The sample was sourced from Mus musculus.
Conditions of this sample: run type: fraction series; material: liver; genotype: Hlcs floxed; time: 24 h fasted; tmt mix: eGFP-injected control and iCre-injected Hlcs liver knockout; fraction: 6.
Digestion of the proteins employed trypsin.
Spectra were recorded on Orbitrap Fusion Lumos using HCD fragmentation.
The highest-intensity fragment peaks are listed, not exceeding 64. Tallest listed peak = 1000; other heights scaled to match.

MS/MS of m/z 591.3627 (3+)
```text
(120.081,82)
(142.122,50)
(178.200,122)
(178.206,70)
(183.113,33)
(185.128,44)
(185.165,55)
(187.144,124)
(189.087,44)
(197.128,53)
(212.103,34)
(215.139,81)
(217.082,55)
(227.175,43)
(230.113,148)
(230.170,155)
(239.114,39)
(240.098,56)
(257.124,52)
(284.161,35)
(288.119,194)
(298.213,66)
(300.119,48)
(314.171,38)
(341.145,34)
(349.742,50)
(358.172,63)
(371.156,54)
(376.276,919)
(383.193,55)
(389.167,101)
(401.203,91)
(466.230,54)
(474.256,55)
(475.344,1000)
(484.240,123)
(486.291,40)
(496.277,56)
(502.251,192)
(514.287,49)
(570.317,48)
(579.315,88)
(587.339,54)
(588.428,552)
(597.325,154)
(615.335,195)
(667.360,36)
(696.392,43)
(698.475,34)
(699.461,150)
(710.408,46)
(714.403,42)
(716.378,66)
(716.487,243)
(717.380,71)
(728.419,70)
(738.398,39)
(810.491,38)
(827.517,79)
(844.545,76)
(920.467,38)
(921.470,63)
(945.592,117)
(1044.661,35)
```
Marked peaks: y2+ (475.344) | y1+ (376.276) | y3+ (588.428) | y4+ (716.487) | b6+ (615.335) | int. SEA (288.119) | b5+ (502.251) | tag ion (230.170) | b6-H2O+ (597.325) | y4-NH3+ (699.461) | int. TQ (230.113) | a2+ (187.144) | b5-H2O+ (484.240) | y6+ (945.592) | int. TSEA (389.167) | int. SEAL (401.203) | b2+ (215.139) | y5-NH3+ (827.517) | y5+ (844.545) | b7+ (728.419) | int. ALL (298.213) | int. TQQ (358.172) | a5+ (474.256) | int. SE (217.082) | a6+ (587.339) | b2-H2O+ (197.128) | int. QQ (257.124) | b7-H2O+ (710.408) | int. TS (189.087) | int. AL (185.128) | int. LL (227.175) | int. EAL (314.171) | y7+ (1044.661) | b3-H2O+ (284.161) | int. TQ-H2O (212.103) | y4-H2O+ (698.475)
Candidates, best first:
* ITSEALLVTQQLVK[TMT6plex] [99%]
Modified residues: a TMT 6/10/11-plex tag on K14
Formula: C77[13C]4H143N18[15N]O24
Error: +0.3 ppm
Share of listed intensity explained: 78%
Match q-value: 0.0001
Protein: Cullin-associated NEDD8-dissociated protein 1 (Cand1, Q6ZQ38)
Species: Mus musculus
Precursor neutral mass: 1771.066 Da
Order not fixed by the main ion series: I1-T2, S3-A5